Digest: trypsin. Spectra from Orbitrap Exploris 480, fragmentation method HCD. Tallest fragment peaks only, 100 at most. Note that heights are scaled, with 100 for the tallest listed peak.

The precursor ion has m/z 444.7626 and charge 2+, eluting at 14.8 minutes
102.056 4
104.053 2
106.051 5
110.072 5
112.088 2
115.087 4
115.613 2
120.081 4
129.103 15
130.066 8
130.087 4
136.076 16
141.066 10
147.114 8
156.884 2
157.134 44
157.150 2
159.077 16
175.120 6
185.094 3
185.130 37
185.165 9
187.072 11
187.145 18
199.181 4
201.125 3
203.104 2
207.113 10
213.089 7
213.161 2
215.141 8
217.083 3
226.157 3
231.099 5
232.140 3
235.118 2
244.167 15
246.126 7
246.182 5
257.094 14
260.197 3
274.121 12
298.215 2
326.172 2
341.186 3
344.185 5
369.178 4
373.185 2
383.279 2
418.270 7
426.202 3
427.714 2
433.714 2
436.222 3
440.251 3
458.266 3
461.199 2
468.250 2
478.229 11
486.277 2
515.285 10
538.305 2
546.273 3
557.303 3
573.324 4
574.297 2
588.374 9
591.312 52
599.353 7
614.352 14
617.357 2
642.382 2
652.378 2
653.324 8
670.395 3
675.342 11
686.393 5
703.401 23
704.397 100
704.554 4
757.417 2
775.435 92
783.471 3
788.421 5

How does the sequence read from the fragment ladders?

The 2+ precursor ion, m/z 444.7626, has neutral mass 887.511 Da.

y series, reading in from the C-terminus, initial value water plus a proton (19.018):
y1 106.051: +87.033 = S
y(n) 478.229: +372.178 = a gap consistent with W + W
y(n) 591.312: +113.083 = L/I
y(n) 704.397: +113.085 = L/I
y(n) 775.435: +71.038 = A
Difference between MH+ and the last y ion: 113.08 = L/I

Reading the b ions from the N-terminus, with a proton (1.007) as the start:
b2 185.130: +184.123 = a gap that could be A + L/I
b3 298.215: +113.085 = L/I
b(n) 783.471: +485.256 = an unassigned stretch
Between the last b ion and the whole peptide (MH+ - H2O): 87.04 = S

Combined: LALL[372.178]S. These steps give only the mass of each gap. Mass does not tell L from I, so L stands for either.

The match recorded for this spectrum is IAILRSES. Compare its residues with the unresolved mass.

372.178: RSE, 372.176 by calculation
Peptide mass: 887.508 Da (calculated).

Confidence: strong, 95%
What each peak is:
  106.051 y1
  478.229 y4
  591.312 y5
  704.397 y6
  775.435 y7
  185.130 b2
  298.215 b3
  783.471 b7
  217.083 y2-H2O
  461.199 y4-NH3
  686.393 y6-H2O
  344.185 y6-NH3 2+
  757.417 y7-H2O
  157.134 a2
  373.185 internal RSE
  383.279 internal ILR
  102.056 Imm-E
  112.088 Imm-R-NH3